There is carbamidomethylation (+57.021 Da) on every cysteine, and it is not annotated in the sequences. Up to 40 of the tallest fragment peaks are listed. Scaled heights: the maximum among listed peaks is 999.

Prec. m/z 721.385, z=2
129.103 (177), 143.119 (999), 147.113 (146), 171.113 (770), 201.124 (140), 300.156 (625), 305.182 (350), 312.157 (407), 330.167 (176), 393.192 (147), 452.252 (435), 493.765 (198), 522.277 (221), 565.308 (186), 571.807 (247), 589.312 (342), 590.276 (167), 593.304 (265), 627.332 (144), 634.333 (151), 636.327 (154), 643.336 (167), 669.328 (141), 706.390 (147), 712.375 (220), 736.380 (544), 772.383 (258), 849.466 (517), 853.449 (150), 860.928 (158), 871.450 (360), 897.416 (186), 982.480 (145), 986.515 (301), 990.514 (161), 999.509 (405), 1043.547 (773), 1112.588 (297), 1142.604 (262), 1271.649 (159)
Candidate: GIEVGHIFHFGTK (confidence 0.99)
Chemical formula: C68H100N18O17
Bonds covered: 10 of 12
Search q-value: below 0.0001
Source protein: Proline--tRNA ligase (proS, Q57DT1)
Position in protein: 281-293
Observed mass: 1440.755 Da
Order taken from the database: G1-I2, G11-T12
Fragment matches:
129.103,y1-H2O
143.119,a2
147.113,y1
171.113,b2
300.156,b3
305.182,y3
452.252,y4
493.765,y8^2
522.277,y9^2
565.308,a6
571.807,y10^2
589.312,y5
593.304,b6
627.332,y11-H2O^2
636.327,y11^2
706.390,b7
712.375,prec-H2O^2
736.380,y6
849.466,y7
853.449,b8
986.515,y8
990.514,b9
1043.547,y9
1142.604,y10
1271.649,y11

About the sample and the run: The sample derives from Brucella abortus. Conditions of this sample: strain: 104-M; material: cells. The proteins were cleaved with trypsin. The experiment used Q Exactive as its mass spectrometer.